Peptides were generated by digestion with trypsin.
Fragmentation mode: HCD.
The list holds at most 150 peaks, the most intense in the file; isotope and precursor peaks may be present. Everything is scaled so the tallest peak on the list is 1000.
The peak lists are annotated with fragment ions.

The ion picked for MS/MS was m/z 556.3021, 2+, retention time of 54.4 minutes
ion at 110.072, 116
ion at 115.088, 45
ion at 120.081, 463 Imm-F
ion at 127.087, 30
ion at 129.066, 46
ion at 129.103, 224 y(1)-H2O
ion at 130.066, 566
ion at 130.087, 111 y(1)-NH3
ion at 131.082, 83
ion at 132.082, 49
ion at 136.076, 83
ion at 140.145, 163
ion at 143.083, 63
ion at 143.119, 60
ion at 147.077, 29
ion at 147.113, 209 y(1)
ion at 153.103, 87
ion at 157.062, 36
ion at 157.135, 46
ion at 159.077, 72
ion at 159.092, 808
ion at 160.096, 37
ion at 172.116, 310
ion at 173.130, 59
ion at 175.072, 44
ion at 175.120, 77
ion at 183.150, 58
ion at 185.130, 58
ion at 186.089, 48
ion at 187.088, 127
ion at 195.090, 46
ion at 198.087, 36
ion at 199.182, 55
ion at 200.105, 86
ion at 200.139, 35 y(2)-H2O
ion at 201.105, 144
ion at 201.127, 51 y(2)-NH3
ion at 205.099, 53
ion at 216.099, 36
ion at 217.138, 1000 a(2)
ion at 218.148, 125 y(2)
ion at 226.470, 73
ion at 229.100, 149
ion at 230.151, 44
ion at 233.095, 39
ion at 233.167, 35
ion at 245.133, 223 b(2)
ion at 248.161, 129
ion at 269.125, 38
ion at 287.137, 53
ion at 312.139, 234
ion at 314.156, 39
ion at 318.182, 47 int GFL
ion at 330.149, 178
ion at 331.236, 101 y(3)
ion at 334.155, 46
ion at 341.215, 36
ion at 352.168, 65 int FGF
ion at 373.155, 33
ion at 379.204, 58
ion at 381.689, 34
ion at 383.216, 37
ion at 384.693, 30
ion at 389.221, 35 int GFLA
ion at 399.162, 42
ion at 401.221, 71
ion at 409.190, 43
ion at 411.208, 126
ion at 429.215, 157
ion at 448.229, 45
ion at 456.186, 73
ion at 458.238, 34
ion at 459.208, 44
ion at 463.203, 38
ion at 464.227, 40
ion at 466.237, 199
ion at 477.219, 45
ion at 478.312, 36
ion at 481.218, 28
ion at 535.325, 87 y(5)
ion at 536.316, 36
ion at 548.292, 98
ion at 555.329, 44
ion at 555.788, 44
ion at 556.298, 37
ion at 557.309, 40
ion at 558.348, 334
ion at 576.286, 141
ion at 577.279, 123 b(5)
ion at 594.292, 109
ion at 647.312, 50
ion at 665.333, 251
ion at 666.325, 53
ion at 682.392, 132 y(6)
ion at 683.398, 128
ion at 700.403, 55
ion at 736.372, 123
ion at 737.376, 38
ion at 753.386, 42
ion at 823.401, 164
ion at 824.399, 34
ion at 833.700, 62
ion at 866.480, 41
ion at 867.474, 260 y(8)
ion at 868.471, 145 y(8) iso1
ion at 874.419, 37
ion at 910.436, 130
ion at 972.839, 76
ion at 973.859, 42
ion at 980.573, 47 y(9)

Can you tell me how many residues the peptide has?
It has 10 residues.

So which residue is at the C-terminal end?
Lysine [K].

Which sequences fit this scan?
{"MLGQFGFLAK": 0.99}

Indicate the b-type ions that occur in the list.
b2 and b5.

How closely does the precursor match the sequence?
Error in ppm: +0.1 (calculated m/z 556.3021).

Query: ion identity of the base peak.
The ion at m/z 217.138 is a(2), corresponding to the first 2 residues (ML), charge 1+, minus CO.